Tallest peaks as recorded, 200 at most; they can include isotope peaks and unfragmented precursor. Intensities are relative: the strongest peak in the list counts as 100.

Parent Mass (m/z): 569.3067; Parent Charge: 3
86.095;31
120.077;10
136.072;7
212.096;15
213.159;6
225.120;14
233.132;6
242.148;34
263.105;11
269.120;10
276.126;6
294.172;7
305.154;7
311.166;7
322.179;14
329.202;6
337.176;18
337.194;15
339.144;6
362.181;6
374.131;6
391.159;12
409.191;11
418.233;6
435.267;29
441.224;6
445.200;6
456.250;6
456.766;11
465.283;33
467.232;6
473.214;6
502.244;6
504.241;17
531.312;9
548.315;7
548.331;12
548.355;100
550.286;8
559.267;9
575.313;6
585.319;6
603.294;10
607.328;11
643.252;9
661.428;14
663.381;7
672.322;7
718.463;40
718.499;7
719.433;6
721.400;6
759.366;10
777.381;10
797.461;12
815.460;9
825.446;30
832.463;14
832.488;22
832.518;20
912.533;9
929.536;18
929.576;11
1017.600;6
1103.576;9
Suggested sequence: LQFDVSSPNGILLFR
Match confidence: 99%
Modifications: none
Calculated monoisotopic mass: 1704.9199 Da
Bonds covered: 8 of 14
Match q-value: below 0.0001
Source protein: Exportin-7 (XPO7, Q9UIA9)
Position in protein: 786-800
Taxon: Homo sapiens
Stretches of unproven order: L1-Q2, F3-D4, V5-S7, L13-R15
Labelled peaks: 86.095 Imm-L/I, 225.120 b(2)-NH3+, 242.148 b(2)+, 391.159 QFD internal, 435.267 y(3)+, 456.766 y(8)-NH3++, 465.283 y(8)++, 504.241 b(4)+, 548.355 y(4)+, 661.428 y(5)+, 672.322 b(6)-H2O+, 718.463 y(6)+, 759.366 b(7)-H2O+, 777.381 b(7)+, 815.460 y(7)-NH3+, 832.518 y(7)+, 912.533 y(8)-NH3+

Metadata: The sample material stems from Homo sapiens. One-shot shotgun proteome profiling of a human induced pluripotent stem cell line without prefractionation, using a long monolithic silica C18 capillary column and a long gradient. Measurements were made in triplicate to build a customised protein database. Proteolysis: trypsin. Instrument used: TripleTOF 5600.